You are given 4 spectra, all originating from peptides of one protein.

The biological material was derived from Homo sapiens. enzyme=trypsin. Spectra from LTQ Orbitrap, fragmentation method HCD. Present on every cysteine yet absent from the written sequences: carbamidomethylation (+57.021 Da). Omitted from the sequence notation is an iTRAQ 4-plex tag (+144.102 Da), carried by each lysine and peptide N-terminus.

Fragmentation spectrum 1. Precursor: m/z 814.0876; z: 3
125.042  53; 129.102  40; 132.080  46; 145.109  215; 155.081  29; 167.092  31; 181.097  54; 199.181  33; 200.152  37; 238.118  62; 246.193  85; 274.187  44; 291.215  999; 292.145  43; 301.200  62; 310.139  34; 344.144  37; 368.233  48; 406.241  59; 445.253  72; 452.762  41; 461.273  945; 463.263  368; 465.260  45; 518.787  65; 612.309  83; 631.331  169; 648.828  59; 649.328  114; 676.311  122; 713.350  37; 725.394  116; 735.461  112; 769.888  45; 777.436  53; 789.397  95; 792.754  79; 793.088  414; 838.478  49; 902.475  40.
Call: M[+15.9949]GPTELLIEMEDWKGDK (near certain, 99%)
Explained peaks:
145.109: whole tag
155.081: GP internal
274.187: y1-NH3
291.215: y1
292.145: b1
368.233: y4++
406.241: y2
445.253: y3-H2O
452.762: y5-NH3++
461.273: y5++
463.263: y3
518.787: y6++
612.309: b5-CH4SO
631.331: DWKG internal
648.828: y8++
676.311: b5
713.350: y9++
725.394: b6-CH4SO
735.461: y4
769.888: y10++
789.397: b6
792.754: p-CH4SO+++
838.478: b7-CH4SO
902.475: b7

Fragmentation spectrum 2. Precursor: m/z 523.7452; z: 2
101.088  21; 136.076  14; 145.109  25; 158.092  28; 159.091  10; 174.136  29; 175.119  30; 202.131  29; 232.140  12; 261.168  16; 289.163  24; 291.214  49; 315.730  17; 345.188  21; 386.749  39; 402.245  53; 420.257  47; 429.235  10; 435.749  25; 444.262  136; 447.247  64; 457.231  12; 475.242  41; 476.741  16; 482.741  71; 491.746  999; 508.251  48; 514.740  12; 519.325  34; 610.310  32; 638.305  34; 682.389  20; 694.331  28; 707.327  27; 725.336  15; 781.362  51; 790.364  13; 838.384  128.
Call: GSWYSM[+15.9949]R (near certain, 99%)
Explained peaks:
136.076: Y immonium
145.109: whole tag
158.092: y1-NH3
159.091: W immonium
174.136: a1
175.119: y1
202.131: b1
261.168: a2
289.163: b2
345.188: y3-CH4SO
447.247: a3
457.231: b3-H2O
475.242: b3
491.746: p-CH4SO++
508.251: y4-CH4SO
514.740: p-H2O++
610.310: a4
638.305: b4
694.331: y5-CH4SO
707.327: b5-H2O
725.336: b5
781.362: y6-CH4SO

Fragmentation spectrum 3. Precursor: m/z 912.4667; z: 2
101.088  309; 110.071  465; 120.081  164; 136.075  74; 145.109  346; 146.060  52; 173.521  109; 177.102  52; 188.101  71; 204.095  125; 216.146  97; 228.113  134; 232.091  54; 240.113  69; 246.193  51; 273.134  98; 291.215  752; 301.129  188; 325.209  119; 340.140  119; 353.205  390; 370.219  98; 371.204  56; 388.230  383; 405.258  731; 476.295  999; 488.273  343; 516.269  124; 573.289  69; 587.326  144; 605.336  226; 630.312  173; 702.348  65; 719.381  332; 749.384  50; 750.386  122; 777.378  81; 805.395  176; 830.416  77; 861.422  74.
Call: AHYGGFTVQNEANK (near certain, 99%)
Explained peaks:
110.071: H immonium
120.081: F immonium
136.075: Y immonium
145.109: whole tag
216.146: b1
273.134: HY-CO internal
291.215: y1
301.129: HY internal
325.209: a2
353.205: b2
388.230: y2-NH3
405.258: y2
476.295: y3
488.273: a3
516.269: b3
573.289: b4
587.326: y4-H2O
605.336: y4
630.312: b5
702.348: y5-NH3
719.381: y5
749.384: a6
777.378: b6
830.416: y6-NH3

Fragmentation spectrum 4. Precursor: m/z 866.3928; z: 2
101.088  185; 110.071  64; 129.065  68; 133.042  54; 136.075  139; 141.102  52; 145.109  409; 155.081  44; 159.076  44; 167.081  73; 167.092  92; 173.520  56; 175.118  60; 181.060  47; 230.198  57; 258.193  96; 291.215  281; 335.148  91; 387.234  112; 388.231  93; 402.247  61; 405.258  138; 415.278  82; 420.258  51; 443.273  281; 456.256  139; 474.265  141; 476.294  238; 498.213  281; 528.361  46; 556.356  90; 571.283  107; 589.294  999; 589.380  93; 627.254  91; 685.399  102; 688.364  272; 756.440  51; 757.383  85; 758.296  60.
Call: LESDVSAQMEYCR (near certain, 99%)
Explained peaks:
133.042: C(cam) immonium
136.075: Y immonium
145.109: whole tag
159.076: SA internal
175.118: y1
230.198: a1
258.193: b1
335.148: y2
387.234: b2
456.256: b3-H2O
474.265: b3
498.213: y3
571.283: b4-H2O
589.294: b4
627.254: y4
688.364: b5
757.383: b6-H2O
758.296: y5

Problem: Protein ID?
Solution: Fibrinogen beta chain (FGB, P02675).

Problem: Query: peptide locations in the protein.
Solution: LESDVSAQMEYCR (212-224), MGPTELLIEMEDWKGDK (335-351), AHYGGFTVQNEANK (354-367), GSWYSMR (472-478).

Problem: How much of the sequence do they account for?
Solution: 51 of 491 amino acid residues (10%).